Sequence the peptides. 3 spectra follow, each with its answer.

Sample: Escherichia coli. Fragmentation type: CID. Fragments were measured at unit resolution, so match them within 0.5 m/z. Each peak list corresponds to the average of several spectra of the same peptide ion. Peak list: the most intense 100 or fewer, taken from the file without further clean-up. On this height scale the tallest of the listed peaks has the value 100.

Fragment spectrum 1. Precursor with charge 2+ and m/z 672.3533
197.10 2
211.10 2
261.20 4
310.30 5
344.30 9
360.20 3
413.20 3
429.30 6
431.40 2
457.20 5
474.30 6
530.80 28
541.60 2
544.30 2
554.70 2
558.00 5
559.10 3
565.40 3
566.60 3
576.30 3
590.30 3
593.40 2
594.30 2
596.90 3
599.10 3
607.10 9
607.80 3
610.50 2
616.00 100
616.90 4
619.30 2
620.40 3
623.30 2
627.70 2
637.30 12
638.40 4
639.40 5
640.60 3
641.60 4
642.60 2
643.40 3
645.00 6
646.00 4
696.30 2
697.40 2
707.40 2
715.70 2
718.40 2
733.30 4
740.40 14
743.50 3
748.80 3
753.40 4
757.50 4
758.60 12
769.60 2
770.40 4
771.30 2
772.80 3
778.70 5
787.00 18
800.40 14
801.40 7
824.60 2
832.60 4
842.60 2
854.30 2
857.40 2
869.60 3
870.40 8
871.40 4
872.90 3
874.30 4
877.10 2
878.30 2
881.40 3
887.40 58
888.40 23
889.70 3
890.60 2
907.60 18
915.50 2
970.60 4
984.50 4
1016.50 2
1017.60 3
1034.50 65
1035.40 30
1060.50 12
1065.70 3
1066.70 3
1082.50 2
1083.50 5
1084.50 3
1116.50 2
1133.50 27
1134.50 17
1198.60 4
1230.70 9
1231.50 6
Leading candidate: IPVFSYYNVNK [confident]
Formula: C65H94N14O17; Calculated mass: 1342.6921 Da; Species: Escherichia coli; Stretches of unproven order: N10-K11
Fragment matches: 211.10 (b2), 261.20 (y2), 310.30 (b3), 360.20 (y3), 429.30 (a4), 474.30 (y4), 544.30 (b5), 616.00 (y10^2), 619.30 (y5-H2O), 637.30 (y5), 638.40 (y5 M+1), 707.40 (b6), 800.40 (y6), 801.40 (y6 M+1), 887.40 (y7), 888.40 (y7 M+1), 984.50 (b8), 1016.50 (y8-H2O), 1034.50 (y8), 1035.40 (y8 M+1), 1083.50 (b9), 1084.50 (b9 M+1), 1116.50 (y9-NH3), 1133.50 (y9), 1134.50 (y9 M+1), 1230.70 (y10), 1231.50 (y10 M+1)

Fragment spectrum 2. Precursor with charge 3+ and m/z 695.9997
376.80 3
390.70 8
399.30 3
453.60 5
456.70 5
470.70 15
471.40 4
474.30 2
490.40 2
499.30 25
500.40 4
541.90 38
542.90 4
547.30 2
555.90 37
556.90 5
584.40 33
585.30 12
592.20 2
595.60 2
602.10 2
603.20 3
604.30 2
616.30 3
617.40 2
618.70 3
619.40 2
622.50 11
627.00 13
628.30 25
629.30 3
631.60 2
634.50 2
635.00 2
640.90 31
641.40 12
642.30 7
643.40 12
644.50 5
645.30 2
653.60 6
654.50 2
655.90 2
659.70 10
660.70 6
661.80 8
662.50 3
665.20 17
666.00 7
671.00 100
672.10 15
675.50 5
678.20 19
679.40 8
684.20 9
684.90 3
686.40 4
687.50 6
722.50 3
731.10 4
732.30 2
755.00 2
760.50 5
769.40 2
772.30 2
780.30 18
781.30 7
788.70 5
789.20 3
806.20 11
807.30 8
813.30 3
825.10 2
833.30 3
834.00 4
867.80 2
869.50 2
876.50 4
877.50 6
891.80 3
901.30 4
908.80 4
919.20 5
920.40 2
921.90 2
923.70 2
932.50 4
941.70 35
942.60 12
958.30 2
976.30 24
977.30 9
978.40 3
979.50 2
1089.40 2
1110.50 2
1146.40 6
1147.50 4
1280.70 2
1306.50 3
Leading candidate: IRFPEHC(cam)GIGIKPC(cam)SEEG [confident]
Formula: C89H140N26O28S2; Calculated mass: 2084.9772 Da; Species: Escherichia coli; Stretches of unproven order: I1-R2, F3-E5, P13-C14, S15-E16
Fragment matches: 470.70 (b7^2), 499.30 (b8^2), 555.90 (b9^2), 584.40 (b10^2), 640.90 (b11^2), 643.40 (b5), 644.50 (b5 M+1), 671.00 (b17^3), 678.20 (y6), 780.30 (b6), 781.30 (b6 M+1), 789.20 (y7-NH3), 806.20 (y7), 833.30 (b14^2), 901.30 (y8-H2O), 908.80 (y16^2), 941.70 (b16^2), 976.30 (y9), 977.30 (y9 M+1), 1089.40 (y10), 1110.50 (b9), 1146.40 (y11), 1147.50 (y11 M+1), 1306.50 (y12)

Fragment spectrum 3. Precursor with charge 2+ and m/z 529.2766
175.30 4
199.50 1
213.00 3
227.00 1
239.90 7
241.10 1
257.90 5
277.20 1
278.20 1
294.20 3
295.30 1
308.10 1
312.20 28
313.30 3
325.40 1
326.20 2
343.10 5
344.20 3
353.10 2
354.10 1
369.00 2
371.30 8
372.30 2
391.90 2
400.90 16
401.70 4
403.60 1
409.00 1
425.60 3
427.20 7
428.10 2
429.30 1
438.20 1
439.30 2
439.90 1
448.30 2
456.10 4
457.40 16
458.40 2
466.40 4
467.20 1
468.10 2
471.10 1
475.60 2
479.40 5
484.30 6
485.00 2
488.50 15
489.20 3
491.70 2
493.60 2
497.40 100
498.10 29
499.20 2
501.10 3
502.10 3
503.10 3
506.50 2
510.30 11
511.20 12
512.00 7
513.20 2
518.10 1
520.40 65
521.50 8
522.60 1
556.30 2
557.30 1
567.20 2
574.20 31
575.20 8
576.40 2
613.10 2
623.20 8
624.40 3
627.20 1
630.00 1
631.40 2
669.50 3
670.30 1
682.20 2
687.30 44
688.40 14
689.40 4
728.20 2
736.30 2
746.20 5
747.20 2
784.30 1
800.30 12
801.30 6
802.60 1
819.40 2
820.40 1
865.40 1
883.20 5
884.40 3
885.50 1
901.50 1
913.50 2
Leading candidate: GSLLIM(ox)DHR [confident]
Formula: C44H76N14O14S; Calculated mass: 1056.5386 Da; Species: Escherichia coli; Stretches of unproven order: G1-S2, H8-R9
Fragment matches: 294.20 (y2-H2O), 312.20 (y2), 371.30 (b4), 372.30 (b4 M+1), 400.90 (y6^2), 427.20 (y3), 428.10 (y3 M+1), 457.40 (y7^2), 484.30 (b5), 520.40 (prec-H2O^2), 556.30 (y4-H2O), 557.30 (y4-H2O M+1), 574.20 (y4), 575.20 (y4 M+1), 687.30 (y5), 688.40 (y5 M+1), 800.30 (y6), 801.30 (y6 M+1), 913.50 (y7)